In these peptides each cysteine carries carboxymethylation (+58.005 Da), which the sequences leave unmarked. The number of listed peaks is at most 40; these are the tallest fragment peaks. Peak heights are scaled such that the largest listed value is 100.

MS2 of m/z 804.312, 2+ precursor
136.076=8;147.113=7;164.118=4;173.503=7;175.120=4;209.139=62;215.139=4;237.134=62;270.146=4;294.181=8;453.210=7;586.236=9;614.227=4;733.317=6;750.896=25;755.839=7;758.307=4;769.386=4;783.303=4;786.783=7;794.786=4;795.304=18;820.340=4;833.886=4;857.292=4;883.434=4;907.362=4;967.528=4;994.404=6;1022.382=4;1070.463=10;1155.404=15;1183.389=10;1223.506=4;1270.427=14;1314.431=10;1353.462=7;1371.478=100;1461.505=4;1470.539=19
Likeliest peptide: HVTDCSSSFCMFK (prob. 99%)
Chemical formula: C67H98N16O24S3 | Monoisotopic mass: 1606.6102 Da | Cleavages seen: 12 of 12 | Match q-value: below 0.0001 | Precursor neutral mass: 1606.609 Da
What each peak is: 147.113 [y1]; 294.181 [y2]; 586.236 [y4]; 733.317 [y5]; 820.340 [y6]; 907.362 [y7]; 994.404 [y8]; 1155.404 [y9]; 1270.427 [y10]; 1371.478 [y11]; 1470.539 [y12]; 237.134 [b2]; 453.210 [b4]; 614.227 [b5]; 1022.382 [b9]; 1183.389 [b10]; 1314.431 [b11]; 1461.505 [b12]; 1353.462 [y11-H2O]; 209.139 [a2]; 795.304 [prec-H2O(2+)]

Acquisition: The origin of the sample is Sus scrofa. Conditions of this sample: material: vocal fold; treatment: native (not decellularized). Digestion protease: trypsin. Instrument used: Orbitrap Fusion.